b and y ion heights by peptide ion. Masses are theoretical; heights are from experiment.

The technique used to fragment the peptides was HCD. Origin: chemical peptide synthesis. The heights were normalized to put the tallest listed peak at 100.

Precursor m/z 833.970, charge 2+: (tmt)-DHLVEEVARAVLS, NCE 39
106.050 <1> y1
110.071 <17> immonium H
219.134 <4> y2
345.197 <100> b1
476.750 <57> b6++
482.256 <63> b2
526.285 <14> b7++
545.341 <6> y5
561.803 <4> b8++
595.340 <41> b3
616.378 <7> y6
639.854 <15> b9++
675.372 <8> b10++
694.409 <21> b4
715.446 <14> y7
724.907 <11> b11++
781.449 <6> b12++
823.451 <14> b5
844.489 <13> y8
952.494 <14> b6
973.531 <12> y9
1051.562 <5> b7
1072.600 <17> y10
1122.599 <5> b8
1185.684 <13> y11
1322.743 <17> y12

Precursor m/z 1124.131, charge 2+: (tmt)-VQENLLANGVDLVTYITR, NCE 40
175.119 <47> y1
329.239 <79> b1
389.251 <9> y3
457.297 <58> b2
552.314 <15> y4
586.340 <38> b3
653.362 <17> y5
700.383 <96> b4
813.467 <76> b5
865.514 <100> y7
926.551 <61> b6
980.541 <23> y8
997.588 <35> b7
1111.631 <13> b8
1136.631 <17> y10
1168.652 <14> b9
1250.674 <23> y11
1321.711 <42> y12
1382.748 <22> b11
1434.795 <33> y13
1661.922 <17> y15
1790.965 <15> y16

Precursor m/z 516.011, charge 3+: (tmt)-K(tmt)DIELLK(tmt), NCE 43
294.218 <5> b1++
351.731 <100> b2++
376.276 <28> y1
408.273 <9> b3++
472.794 <38> b4++
489.360 <15> y2
529.337 <13> b5++
585.879 <3> b6++
587.428 <1> b1
602.444 <9> y3
702.455 <6> b2
731.486 <5> y4
815.539 <1> b3
844.570 <5> y5
944.582 <5> b4
959.597 <2> y6
1057.666 <2> b5

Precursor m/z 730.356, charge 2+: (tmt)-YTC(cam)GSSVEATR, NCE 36
175.119 <100> y1
347.204 <76> y3
393.234 <67> b1
494.281 <25> b2
662.347 <8> y6
711.333 <15> b4
798.365 <31> b5
806.400 <14> y8
885.397 <63> b6
966.431 <50> y9
984.466 <43> b7
1067.479 <99> y10
1113.508 <78> b8
1184.546 <33> b9
1285.593 <28> b10

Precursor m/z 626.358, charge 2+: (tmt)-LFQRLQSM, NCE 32
150.058 <25> y1
237.090 <26> y2
343.254 <19> b1
365.149 <10> y3
387.745 <15> b4++
444.287 <19> b5++
508.316 <100> b6++
551.832 <60> b7++
774.482 <25> b4
887.566 <45> b5
1015.625 <31> b6

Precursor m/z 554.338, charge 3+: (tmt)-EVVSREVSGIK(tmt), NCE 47
359.213 <78> b1
376.276 <100> y1
400.745 <18> b5++
458.281 <92> b2
465.266 <6> b6++
489.360 <16> y2
546.381 <37> y3
557.350 <75> b3
586.827 <6> b9++
633.413 <75> y4
644.382 <30> b4
651.901 <10> y10++
732.482 <13> y5
861.524 <6> y6

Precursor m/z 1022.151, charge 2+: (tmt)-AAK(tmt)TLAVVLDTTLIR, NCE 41
175.119 <66> y1
288.203 <9> y2
301.207 <23> b1
372.244 <15> b2
502.335 <7> y4
557.373 <39> b7++
603.382 <100> y5
606.908 <47> b8++
663.450 <10> b9++
718.409 <8> y6
720.963 <34> b10++
729.502 <18> b3
771.487 <5> b11++
830.550 <9> b4
930.562 <7> y8
943.634 <10> b5
1014.671 <19> b6
1113.740 <15> b7
1212.808 <9> b8
1314.799 <6> y12
1440.919 <7> b10

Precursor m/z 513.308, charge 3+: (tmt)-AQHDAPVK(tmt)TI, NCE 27
233.150 <2> y2
283.666 <7> b3++
341.180 <78> b4++
376.698 <100> b5++
393.768 <54> y5++
425.224 <9> b6++
429.287 <10> y6++
474.759 <7> b7++
566.325 <4> b3
590.407 <18> y3
653.388 <2> b8++
681.352 <10> b4
689.476 <8> y4
752.389 <24> b5
786.529 <49> y5
857.566 <9> y6
972.593 <2> y7

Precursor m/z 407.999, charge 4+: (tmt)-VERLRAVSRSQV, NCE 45
118.086 <45> y1
295.194 <54> b5+++
307.695 <87> b3++
318.873 <21> b6+++
329.239 <100> b1
351.896 <7> b7+++
364.237 <14> b4++
380.907 <27> b8+++
432.940 <16> b9+++
442.287 <12> b5++
458.281 <62> b2
461.951 <18> b10+++
477.806 <7> b6++
527.340 <16> b7++
570.856 <69> b8++
576.310 <42> y5
675.378 <14> y6
692.423 <6> b10++
727.466 <15> b4
746.416 <14> y7

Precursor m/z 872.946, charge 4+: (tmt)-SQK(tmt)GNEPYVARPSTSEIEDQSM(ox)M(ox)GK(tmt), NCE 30
364.188 <22> y4++
376.276 <33> y1
407.704 <22> y5++
433.297 <78> y2
529.246 <11> y7++
551.816 <44> b6++
580.333 <56> y3
650.310 <22> y9++
727.368 <33> y4
730.723 <22> b16+++
811.432 <22> b18+++
814.400 <78> y5
849.775 <100> b19+++
892.461 <56> b20+++
921.471 <44> b21+++
942.459 <33> y6
970.483 <22> b22+++
1019.495 <22> b23+++
1057.486 <67> y7
1095.581 <22> b16++
1152.123 <11> b17++
1186.528 <78> y8
1194.075 <11> y19++
1216.645 <33> b18++
1274.158 <33> b19++
1299.612 <22> y9
1338.188 <22> b20++
1381.703 <11> b21++

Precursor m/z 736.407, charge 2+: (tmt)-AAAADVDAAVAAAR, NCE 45
175.119 <100> y1
246.156 <14> y2
301.207 <82> b1
317.193 <11> y3
372.244 <54> b2
388.230 <14> y4
443.282 <33> b3
487.299 <5> y5
514.319 <22> b4
558.336 <5> y6
728.414 <7> b6
744.400 <4> y8
843.468 <42> y9
914.478 <12> b8
958.495 <3> y10
985.515 <8> b9
1029.532 <2> y11
1100.569 <2> y12
1171.607 <2> y13